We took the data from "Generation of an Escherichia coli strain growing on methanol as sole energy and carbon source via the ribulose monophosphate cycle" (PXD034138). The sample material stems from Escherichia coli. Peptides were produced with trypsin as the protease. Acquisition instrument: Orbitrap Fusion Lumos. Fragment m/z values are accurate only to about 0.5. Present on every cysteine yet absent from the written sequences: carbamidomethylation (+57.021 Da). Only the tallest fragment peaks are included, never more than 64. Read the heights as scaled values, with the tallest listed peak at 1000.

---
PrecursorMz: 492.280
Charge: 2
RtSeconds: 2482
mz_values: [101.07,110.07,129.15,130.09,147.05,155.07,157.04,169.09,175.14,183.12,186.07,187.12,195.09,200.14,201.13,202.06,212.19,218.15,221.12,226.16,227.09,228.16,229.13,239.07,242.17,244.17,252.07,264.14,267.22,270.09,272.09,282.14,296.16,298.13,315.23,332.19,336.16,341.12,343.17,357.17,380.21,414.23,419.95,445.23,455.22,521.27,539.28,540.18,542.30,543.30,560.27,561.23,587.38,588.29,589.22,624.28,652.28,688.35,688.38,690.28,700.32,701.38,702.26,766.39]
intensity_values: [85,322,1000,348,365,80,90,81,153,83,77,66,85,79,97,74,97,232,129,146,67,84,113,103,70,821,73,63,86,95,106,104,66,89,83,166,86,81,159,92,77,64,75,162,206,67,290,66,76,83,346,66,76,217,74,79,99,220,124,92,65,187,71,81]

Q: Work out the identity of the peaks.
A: 147.05 (y(1)); 218.15 (y(2)); 332.19 (y(3)); 445.23 (y(4)); 560.27 (y(5)); 688.35 (y(6)); 183.12 (b(2)); 296.16 (b(3)); 539.28 (b(5)); 652.28 (b(6)); 766.39 (b(7)); 129.15 (y(1)-H2O); 200.14 (y(2)-H2O); 201.13 (y(2)-NH3); 542.30 (y(5)-H2O); 521.27 (b(5)-H2O); 155.07 (a(2)); 540.18 (b(5) isotope); 561.23 (y(5) isotope)

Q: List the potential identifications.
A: (pyro)-QAIKDINAK, 99%

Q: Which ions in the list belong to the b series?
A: b2, b3, b5, b6 and b7.

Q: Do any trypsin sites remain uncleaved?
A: The number of missed sites is 1: after K4.

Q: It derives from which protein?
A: Leucine-specific-binding protein (livK, P04816), residues 51 to 59.